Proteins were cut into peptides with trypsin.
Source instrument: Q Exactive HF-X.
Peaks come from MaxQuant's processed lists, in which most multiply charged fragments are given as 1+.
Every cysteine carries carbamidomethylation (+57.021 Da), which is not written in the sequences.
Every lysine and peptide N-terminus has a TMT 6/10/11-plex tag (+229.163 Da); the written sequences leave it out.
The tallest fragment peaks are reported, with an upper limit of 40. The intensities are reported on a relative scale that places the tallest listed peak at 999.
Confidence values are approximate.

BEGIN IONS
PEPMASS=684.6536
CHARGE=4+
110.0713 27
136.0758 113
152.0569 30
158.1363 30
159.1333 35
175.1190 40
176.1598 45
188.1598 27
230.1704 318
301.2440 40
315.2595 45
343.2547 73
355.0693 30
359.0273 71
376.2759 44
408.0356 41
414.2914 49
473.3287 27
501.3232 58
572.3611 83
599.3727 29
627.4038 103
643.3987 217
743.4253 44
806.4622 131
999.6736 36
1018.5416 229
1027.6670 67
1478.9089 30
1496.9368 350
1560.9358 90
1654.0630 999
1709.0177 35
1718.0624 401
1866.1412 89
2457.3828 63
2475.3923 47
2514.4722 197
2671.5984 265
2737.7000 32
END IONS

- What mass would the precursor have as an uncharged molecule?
  2734.585 Da [(m/z − 1.00728) × 4].

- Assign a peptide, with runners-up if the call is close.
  {"LASAAYPDPSKQKPM[Oxidation]AK": "99%"}

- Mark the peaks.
  136.0758 is immonium Y; 230.1704 is tag ion; 315.2595 is a1+; 343.2547 is b1+; 376.2759 is y1+; 414.2914 is b2+; 473.3287 is a3+; 501.3232 is b3+; 572.3611 is b4+; 627.4038 is y4-CH4SO+; 643.3987 is b5+; 806.4622 is b6+; 1018.5416 is b8+; 1027.6670 is internal PSKQK; 1654.0630 is y9-CH4SO+; 1718.0624 is y9+; 1866.1412 is y11-CH4SO+

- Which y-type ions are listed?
  y1 and y9.